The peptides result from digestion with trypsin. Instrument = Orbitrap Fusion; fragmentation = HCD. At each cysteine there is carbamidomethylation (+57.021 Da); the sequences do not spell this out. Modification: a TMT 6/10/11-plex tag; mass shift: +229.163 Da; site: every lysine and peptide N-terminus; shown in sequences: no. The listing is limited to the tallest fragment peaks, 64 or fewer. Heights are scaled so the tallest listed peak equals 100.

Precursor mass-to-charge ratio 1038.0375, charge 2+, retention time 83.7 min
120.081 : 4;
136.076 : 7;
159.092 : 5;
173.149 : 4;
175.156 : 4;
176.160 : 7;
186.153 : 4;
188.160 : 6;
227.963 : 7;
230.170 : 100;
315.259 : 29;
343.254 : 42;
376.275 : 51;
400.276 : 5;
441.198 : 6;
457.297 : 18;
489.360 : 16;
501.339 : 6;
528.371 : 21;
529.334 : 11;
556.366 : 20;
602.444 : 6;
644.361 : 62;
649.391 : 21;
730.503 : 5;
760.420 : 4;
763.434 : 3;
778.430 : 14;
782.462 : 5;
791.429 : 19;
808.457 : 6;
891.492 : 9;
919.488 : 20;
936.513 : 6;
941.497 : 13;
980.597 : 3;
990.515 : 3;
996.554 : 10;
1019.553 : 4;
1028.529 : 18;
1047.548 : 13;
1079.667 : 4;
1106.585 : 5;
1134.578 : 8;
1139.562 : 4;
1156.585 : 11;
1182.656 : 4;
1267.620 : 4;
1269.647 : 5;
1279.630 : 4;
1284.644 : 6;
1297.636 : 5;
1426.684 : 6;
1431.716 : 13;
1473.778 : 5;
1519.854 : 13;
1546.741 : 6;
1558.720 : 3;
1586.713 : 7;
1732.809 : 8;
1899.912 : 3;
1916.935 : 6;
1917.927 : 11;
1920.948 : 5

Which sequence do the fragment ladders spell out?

The precursor at m/z 1038.0375 with charge 2+ has a neutral mass of 2074.060 Da.

The y series goes from the C-terminus, and its starting value is water plus a proton (19.018):
y1 376.275: +357.257 = K(+229.16)
y2 489.360: +113.085 = L/I
y3 649.391: +160.031 = C(+57.02)
y4 778.430: +129.039 = E
y5 941.497: +163.067 = Y
y6 1028.529: +87.032 = S
y7 1156.585: +128.056 = Q
y8 1284.644: +128.059 = Q
y9 1431.716: +147.072 = F
y10 1546.741: +115.025 = D
y11 1732.809: +186.068 = W
From the last y ion to the intact peptide (MH+): 342.26 = L/I with the terminal +229.16

b series | from N-terminus | start H+ (1.007):
b1 343.254: +342.247 = L/I with the terminal +229.16
b2 529.334: +186.080 = W
b3 644.361: +115.027 = D
b4 791.429: +147.068 = F
b5 919.488: +128.059 = Q
b6 1047.548: +128.060 = Q
b7 1134.578: +87.030 = S
b8 1297.636: +163.058 = Y
b9 1426.684: +129.048 = E
b10 1586.713: +160.029 = C(+57.02)
Step from the last b ion to MH+ less water: 470.34 = a gap (could be K(+229.16) + L/I, in either order)

Match: LWDFQQSYECIK, calculated mass 2074.060 Da. Note that the steps do not separate L from I.

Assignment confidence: secure, 99%
Peak annotations:
  120.08 immonium F
  136.08 immonium Y
  159.09 immonium W
  230.17 cleaved tag
  315.26 a1
  343.25 b1
  376.28 y1
  489.36 y2
  501.34 a2
  529.33 b2
  644.36 b3
  649.39 y3
  760.42 y4-H2O
  763.43 a4
  778.43 y4
  791.43 b4
  891.49 a5
  919.49 b5
  941.50 y5
  1019.55 a6
  1028.53 y6
  1047.55 b6
  1106.59 a7
  1134.58 b7
  1139.56 y7-NH3
  1156.59 y7
  1267.62 y8-NH3
  1269.65 a8
  1279.63 b8-H2O
  1284.64 y8
  1297.64 b8
  1426.68 b9
  1431.72 y9
  1546.74 y10
  1558.72 a10
  1586.71 b10
  1732.81 y11